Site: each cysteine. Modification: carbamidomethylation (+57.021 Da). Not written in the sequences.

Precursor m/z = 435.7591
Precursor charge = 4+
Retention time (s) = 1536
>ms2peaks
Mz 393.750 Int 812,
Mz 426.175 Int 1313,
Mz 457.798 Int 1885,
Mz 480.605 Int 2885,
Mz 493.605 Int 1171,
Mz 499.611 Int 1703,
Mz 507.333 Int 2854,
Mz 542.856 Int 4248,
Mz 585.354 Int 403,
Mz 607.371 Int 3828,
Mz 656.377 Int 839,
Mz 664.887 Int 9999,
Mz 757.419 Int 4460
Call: IIGQDEAVKAISRAIR (probable, 90%)
Modifications: none | Chemical formula: C75H134N24O23 | Theoretical neutral mass: 1739.0054 Da | Precursor mass error: +1.1 ppm | Share of listed intensity explained: 79% | Backbone bonds with an ion: 7 of 15 | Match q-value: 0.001 | Source protein: Chaperone protein ClpC1, chloroplastic (CLPC1, Q9FI56) | Species: Arabidopsis thaliana
Fragment assignments: 393.750 is y7²⁺; 457.798 is y8²⁺; 507.333 is y9²⁺; 542.856 is y10²⁺; 607.371 is y11²⁺; 656.377 is y12-NH3²⁺; 664.887 is y12²⁺; 757.419 is y14²⁺

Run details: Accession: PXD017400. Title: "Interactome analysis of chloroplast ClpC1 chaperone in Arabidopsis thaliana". Species of origin: Arabidopsis thaliana. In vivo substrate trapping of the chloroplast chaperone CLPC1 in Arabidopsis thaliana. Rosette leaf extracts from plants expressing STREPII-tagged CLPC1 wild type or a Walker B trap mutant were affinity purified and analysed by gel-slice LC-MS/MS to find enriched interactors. Experimental condition: material: rosette leaf, StrepTactin affinity eluate. Protein digestion was performed with trypsin. Measured on Q Exactive.